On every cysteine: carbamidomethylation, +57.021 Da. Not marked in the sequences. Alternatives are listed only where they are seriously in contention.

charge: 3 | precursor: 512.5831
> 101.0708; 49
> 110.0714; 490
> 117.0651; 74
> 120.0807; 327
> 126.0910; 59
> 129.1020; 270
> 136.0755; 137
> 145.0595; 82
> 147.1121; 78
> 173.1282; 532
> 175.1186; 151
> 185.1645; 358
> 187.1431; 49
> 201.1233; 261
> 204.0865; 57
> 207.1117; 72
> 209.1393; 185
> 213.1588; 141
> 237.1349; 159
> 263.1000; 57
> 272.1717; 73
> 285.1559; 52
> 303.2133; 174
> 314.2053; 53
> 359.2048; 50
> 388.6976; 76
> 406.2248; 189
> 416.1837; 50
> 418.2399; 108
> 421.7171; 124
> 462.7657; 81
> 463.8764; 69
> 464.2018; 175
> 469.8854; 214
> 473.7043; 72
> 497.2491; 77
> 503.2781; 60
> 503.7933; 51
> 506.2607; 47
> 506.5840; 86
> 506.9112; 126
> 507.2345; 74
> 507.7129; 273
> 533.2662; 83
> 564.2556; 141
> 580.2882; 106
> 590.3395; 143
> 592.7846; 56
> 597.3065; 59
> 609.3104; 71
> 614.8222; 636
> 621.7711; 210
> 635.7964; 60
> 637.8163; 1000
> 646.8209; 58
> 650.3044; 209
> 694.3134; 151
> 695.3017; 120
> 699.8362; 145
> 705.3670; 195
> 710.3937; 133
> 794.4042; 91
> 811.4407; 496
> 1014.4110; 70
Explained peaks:
mz,ion
147.1121,y_1
303.2133,y_2
590.3395,y_4
705.3670,y_5
421.7171,y_6^2
592.7846,y_9^2
650.3044,y_10^2
699.8362,y_11^2
237.1349,b_2
694.3134,b_6
416.1837,b_7^2
473.7043,b_8^2
129.1020,y_1-H2O
209.1393,a_2
506.5840,precursor-H2O^3
506.9112,precursor-NH3^3
110.0714,imm H
Proposed peptide: HVDINDHDWTRK, 99%
Mods: none | Theoretical neutral mass: 1534.7277 Da | Matched intensity: 27% | Cleavages seen: 8 of 11 | Source protein: Semenogelin-2 (SEMG2, Q02383) | Residues: 70-81 | Protein's organism: Homo sapiens | Precursor neutral mass: 1534.727 Da | Order not fixed by the main ion series: I4-D6, W9-T10

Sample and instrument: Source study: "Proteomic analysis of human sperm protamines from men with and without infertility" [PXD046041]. Taxon: Homo sapiens. Sample details: material: sperm; extract: acid-extracted protamines, gel bands of protamine 1 and 2. Peptides were produced with trypsin as the protease. Which instrument? Orbitrap Fusion Lumos.